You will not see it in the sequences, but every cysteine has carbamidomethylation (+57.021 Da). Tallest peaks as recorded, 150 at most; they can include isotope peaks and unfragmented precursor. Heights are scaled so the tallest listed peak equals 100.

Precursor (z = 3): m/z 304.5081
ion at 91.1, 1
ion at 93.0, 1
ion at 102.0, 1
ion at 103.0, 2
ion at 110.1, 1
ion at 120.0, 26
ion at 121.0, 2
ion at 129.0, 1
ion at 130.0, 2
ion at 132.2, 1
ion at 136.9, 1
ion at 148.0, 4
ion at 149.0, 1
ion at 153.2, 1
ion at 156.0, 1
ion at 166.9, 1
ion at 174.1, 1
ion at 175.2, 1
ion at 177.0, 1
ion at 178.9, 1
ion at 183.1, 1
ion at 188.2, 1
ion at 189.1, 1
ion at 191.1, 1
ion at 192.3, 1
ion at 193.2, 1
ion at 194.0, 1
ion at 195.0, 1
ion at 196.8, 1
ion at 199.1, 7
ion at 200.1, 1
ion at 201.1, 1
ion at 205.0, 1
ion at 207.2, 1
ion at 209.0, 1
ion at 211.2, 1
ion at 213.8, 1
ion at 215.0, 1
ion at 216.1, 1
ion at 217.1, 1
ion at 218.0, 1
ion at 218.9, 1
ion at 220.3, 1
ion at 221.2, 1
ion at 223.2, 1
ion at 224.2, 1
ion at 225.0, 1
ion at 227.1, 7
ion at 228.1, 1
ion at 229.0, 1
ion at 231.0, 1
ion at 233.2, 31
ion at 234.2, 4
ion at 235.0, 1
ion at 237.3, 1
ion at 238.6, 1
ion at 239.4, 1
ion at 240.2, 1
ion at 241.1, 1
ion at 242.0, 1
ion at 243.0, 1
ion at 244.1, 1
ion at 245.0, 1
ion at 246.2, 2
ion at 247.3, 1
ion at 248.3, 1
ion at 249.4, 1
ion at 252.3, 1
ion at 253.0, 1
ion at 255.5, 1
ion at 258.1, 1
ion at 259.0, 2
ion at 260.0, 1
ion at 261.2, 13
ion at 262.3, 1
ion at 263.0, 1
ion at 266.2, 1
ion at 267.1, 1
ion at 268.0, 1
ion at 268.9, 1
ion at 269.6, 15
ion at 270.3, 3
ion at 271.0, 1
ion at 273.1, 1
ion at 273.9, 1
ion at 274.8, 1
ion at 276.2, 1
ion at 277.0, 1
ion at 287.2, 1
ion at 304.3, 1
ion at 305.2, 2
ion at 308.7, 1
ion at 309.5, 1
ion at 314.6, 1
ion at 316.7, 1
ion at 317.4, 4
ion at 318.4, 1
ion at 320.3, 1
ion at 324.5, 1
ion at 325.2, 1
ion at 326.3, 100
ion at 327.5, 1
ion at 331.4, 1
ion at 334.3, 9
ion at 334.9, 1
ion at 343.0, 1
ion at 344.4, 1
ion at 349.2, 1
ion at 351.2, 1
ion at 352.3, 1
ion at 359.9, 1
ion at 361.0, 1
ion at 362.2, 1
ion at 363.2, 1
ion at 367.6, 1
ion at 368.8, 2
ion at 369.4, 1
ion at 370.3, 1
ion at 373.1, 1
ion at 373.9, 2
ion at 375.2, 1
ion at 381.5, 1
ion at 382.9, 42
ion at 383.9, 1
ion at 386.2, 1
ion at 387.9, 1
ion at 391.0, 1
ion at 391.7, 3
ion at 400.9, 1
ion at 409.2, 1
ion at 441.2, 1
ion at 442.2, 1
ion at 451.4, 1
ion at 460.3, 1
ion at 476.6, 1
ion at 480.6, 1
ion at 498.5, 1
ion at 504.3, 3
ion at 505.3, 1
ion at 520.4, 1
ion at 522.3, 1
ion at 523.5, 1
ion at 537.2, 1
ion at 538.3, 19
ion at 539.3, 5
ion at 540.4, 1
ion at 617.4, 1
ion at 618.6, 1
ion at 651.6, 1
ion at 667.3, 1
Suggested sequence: FILPRHE
Chance of being right: 0.99
PTMs: none
Formula: C43H66N12O10
Calculated monoisotopic mass: 910.5025 Da
Share of listed intensity explained: 73%
Backbone bonds with an ion: 3 of 6
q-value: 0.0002
Source protein: Acetolactate synthase, mitochondrial (ilv1, P36620)
Observed mass: 910.502 Da
Peaks accounted for: 120.0 immonium F, 148.0 y1, 227.1 b4-H2O^2, 233.2 a2, 261.2 b2, 269.6 y4^2, 326.3 y5^2, 382.9 y6^2 or b6^2, 538.3 y4, 539.3 y4+i

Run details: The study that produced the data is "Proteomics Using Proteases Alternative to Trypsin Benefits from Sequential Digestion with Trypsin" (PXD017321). The sample was obtained from Schizosaccharomyces pombe OY26. The sample: strain: oy26; material: whole cell lysate; extract: in-gel digest with GluC. Digestion was done with Glu-C. Acquisition details: instrument LTQ Orbitrap Elite, fragmentation CID. The fragment scans are low resolution (about ±0.5 m/z).